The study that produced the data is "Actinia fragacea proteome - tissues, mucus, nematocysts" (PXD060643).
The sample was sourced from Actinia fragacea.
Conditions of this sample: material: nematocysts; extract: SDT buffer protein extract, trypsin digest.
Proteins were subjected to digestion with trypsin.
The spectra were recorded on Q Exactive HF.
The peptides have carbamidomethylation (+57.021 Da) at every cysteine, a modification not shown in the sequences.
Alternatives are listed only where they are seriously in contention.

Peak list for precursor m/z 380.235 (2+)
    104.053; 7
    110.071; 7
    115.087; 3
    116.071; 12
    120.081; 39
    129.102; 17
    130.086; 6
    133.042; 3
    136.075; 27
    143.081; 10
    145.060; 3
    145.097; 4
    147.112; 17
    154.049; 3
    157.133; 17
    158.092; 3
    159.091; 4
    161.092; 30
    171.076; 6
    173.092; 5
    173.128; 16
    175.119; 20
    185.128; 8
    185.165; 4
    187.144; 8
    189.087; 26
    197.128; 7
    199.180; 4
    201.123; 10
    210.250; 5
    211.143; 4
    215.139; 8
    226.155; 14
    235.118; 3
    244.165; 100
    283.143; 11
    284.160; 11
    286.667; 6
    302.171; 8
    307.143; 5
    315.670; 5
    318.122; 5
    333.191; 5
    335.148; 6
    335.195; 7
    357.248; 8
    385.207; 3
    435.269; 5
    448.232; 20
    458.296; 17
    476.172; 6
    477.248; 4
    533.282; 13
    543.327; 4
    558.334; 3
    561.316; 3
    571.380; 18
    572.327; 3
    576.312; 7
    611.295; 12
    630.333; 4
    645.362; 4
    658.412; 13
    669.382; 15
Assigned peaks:
ion	m/z
y1 +K	147.112
y2 +P	244.165
y3 +I	357.248
y4 +T	458.296
y5 +I	571.380
y6 +S	658.412
b2 +TS	189.087
b3 +I	302.171
y1-H2O	129.102
y1-NH3	130.086
y2-H2O	226.155
b2-H2O	171.076
b3-H2O	284.160
b4-H2O	385.207
a2	161.092
First choice: TSITIPK (confidence 99%)
Mods: none | Formula: C34H62N8O11 | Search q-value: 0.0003 | From protein: Transcriptional activator protein Pur-beta-like isoform X1 (LOC116306205, A0A6P8IY80) | Measured neutral mass: 758.455 Da | Residues whose order the peaks leave open: none